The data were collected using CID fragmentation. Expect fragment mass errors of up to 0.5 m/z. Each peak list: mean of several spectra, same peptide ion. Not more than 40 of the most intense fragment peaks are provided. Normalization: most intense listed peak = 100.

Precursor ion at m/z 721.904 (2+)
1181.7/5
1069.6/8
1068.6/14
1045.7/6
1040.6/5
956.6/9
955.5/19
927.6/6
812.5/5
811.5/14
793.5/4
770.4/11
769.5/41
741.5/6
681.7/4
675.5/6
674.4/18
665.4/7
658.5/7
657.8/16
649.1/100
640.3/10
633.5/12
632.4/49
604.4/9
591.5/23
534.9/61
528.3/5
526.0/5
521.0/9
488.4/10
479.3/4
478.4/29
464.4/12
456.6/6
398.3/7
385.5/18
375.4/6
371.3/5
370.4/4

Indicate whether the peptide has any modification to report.
Modifications to report: none.

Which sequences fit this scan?
RVAAPHHWLLDK (99%)

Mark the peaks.
y3 375.4 | y4 488.4 | y5 674.4 | y6 811.5 | y8 1045.7 | b4 398.3 | b6 632.4 | b7 769.5 | b7++ 385.5 | b8 955.5 | b9 1068.6 | b9++ 534.9 | b10 1181.7 | b10++ 591.5 | b11++ 649.1 | y6-H2O 793.5 | a4 370.4 | a6 604.4 | a7 741.5 | a8 927.6 | a9 1040.6 | b5-NH3 or b8++ 478.4 | b6 isotope 633.5 | y5 isotope 675.5 | b7 isotope 770.4 | y6 isotope 812.5 | b8 isotope 956.6 | b9 isotope 1069.6